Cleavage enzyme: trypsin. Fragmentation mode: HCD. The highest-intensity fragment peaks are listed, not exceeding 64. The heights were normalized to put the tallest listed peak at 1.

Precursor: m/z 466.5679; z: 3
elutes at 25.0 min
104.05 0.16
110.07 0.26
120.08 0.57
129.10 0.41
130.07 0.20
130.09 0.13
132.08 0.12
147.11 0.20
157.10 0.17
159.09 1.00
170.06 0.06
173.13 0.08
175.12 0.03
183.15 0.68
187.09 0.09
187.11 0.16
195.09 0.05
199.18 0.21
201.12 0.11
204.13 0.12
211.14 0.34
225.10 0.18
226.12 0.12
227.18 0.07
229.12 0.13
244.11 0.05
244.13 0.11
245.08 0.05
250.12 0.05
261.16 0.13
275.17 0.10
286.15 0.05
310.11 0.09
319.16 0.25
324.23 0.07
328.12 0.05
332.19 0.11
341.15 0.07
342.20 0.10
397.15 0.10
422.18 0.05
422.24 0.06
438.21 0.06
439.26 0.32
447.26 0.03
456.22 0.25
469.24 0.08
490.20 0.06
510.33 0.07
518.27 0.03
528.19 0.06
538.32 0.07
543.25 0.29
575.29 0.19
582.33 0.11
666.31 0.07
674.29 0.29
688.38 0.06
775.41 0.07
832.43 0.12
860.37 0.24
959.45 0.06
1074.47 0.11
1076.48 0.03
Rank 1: PLLDVWMSHGDK, 0.99
PTMs: none
Formula: C63H96N16O18S
Intensity explained: 66%
Bonds covered: 9 of 11
Precursor neutral mass: 1396.682 Da
Annotated peaks:
ion	m/z
y(1)+	147.11
y(3)+	319.16
y(4)+	456.22
y(5)+	543.25
y(6)+	674.29
y(7)+	860.37
y(8)+	959.45
y(9)+	1074.47
b(2)+	211.14
b(3)+	324.23
b(4)+	439.26
b(5)+	538.32
y(1)-H2O+	129.10
y(1)-NH3+	130.09
y(2)-H2O+	244.13
y(4)-H2O+	438.21
y(7)-NH3++	422.18
a(2)+	183.15
a(5)+	510.33
int(HG)	195.09
int(LL-CO)	199.18
int(LD-CO)	201.12
int(SH)	225.10
int(LL)	227.18
int(LD)	229.12
int(VW)	286.15
int(HGD)	310.11
int(LLD)	342.20
int(SHGD)	397.15
Imm-M	104.05
Imm-H	110.07
Imm-W	159.09